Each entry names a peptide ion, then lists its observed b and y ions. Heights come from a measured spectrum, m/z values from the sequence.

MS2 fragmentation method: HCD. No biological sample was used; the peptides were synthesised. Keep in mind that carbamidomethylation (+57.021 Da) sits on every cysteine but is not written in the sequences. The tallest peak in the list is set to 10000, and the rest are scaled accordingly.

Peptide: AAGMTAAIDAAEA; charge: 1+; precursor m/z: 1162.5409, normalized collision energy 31
331.143 : 1899 [b4]
432.191 : 4800 [b5]
476.199 : 3601 [y5]
503.228 : 10000 [b6]
574.265 : 10000 [b7]
687.349 : 3799 [b8]
802.376 : 4700 [b9]
873.413 : 2400 [b10]

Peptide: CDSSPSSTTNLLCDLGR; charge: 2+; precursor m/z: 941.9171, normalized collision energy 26
175.119 : 700 [y1]
232.140 : 2600 [y2]
276.065 : 3799 [b2]
345.224 : 1700 [y3]
363.097 : 3101 [b3]
450.129 : 4500 [b4]
460.251 : 2200 [y4]
547.182 : 500 [b5]
620.282 : 5601 [y5]
634.214 : 900 [b6]
717.356 : 10000 [y13^2]
721.246 : 600 [b7]
733.366 : 4600 [y6]
760.872 : 2100 [y14^2]
822.293 : 600 [b8]
846.450 : 1899 [y7]
923.341 : 400 [b9]
960.493 : 2300 [y8]
1037.384 : 400 [b10]
1061.541 : 3101 [y9]
1150.468 : 1000 [b11]
1162.589 : 2600 [y10]
1249.620 : 2000 [y11]
1263.552 : 800 [b12]
1336.653 : 1200 [y12]
1433.705 : 9302 [y13]
1520.737 : 900 [y14]
1538.610 : 200 [b14]
1607.769 : 500 [y15]
1651.694 : 200 [b15]

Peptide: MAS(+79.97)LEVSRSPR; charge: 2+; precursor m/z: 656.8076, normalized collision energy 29
175.119 : 2700 [y1]
203.085 : 800 [b2]
272.172 : 3401 [y2]
351.206 : 4099 [y6^2]
359.204 : 2400 [y3]
415.728 : 2700 [y7^2]
472.270 : 10000 [y8^2]
555.769 : 2400 [y9^2]
591.287 : 1200 [y10^2]
602.337 : 1899 [y5]
701.405 : 1400 [y6]

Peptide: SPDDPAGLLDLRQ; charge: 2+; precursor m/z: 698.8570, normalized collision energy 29
147.076 : 500 [y1]
185.092 : 2300 [b2]
300.119 : 3000 [b3]
303.178 : 900 [y2]
415.146 : 10000 [b4]
416.262 : 5601 [y3]
491.788 : 2800 [y9^2]
512.199 : 300 [b5]
531.289 : 1400 [y4]
549.301 : 300 [y10^2]
583.236 : 700 [b6]
625.822 : 400 [b12^2]
640.257 : 300 [b7]
644.373 : 1600 [y5]
655.341 : 1300 [y12^2]
753.341 : 500 [b8]
757.457 : 500 [y6]
814.478 : 1700 [y7]
866.425 : 200 [b9]
885.515 : 900 [y8]
981.452 : 400 [b10]
982.568 : 5298 [y9]
1097.595 : 700 [y10]
1212.622 : 700 [y11]

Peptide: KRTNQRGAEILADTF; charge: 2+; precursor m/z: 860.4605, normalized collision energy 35
166.086 : 400 [y1]
267.134 : 500 [y2]
285.203 : 300 [b2]
456.760 : 200 [b8^2]
500.294 : 100 [b4]
521.281 : 1801 [b9^2]
577.823 : 400 [b10^2]
634.365 : 600 [b11^2]
669.884 : 500 [b12^2]
727.397 : 10000 [b13^2]
777.921 : 500 [b14^2]
796.413 : 500 [y14^2]

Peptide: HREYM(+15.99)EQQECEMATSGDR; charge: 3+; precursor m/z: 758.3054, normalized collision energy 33
175.119 : 2800 [y1]
290.146 : 200 [y2]
293.640 : 400 [b4^2]
294.167 : 1700 [b2]
347.167 : 1400 [y3]
367.158 : 1200 [b5^2]
423.210 : 700 [b3]
431.679 : 2700 [b6^2]
434.199 : 3899 [y4]
495.709 : 5498 [b7^2]
513.703 : 500 [y9^2]
535.247 : 6699 [y5]
559.738 : 5000 [b8^2]
586.273 : 1600 [b4]
606.284 : 9302 [y6]
624.259 : 4199 [b9^2]
642.253 : 200 [y11^2]
704.274 : 1700 [b10^2]
733.309 : 1400 [b5]
737.325 : 10000 [y7]
768.796 : 3601 [b11^2]
834.316 : 1400 [b12^2]
862.351 : 2800 [b6]
866.367 : 5400 [y8]
869.835 : 600 [b13^2]
990.410 : 2900 [b7]
1026.398 : 8101 [y9]
1068.425 : 400 [y17^2]
1118.468 : 800 [b8]
1155.441 : 4199 [y10]
1247.511 : 1000 [b9]
1283.499 : 1600 [y11]

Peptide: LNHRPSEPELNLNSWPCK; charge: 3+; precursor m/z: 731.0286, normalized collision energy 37
147.113 : 1100 [y1]
228.134 : 2000 [b2]
307.143 : 2700 [y2]
365.193 : 400 [b3]
404.196 : 10000 [y3]
417.714 : 1100 [b7^2]
466.241 : 1200 [b8^2]
521.294 : 1600 [b4]
530.762 : 3101 [b9^2]
587.304 : 1300 [b10^2]
590.276 : 1000 [y4]
644.326 : 1300 [b11^2]
677.308 : 700 [y5]
791.350 : 1500 [y6]
801.405 : 200 [b14^2]
834.422 : 4099 [b7]
904.435 : 700 [y7]
1018.477 : 300 [y8]
1060.517 : 2900 [b9]
1131.562 : 300 [y9]
1173.601 : 400 [b10]
1287.644 : 600 [b11]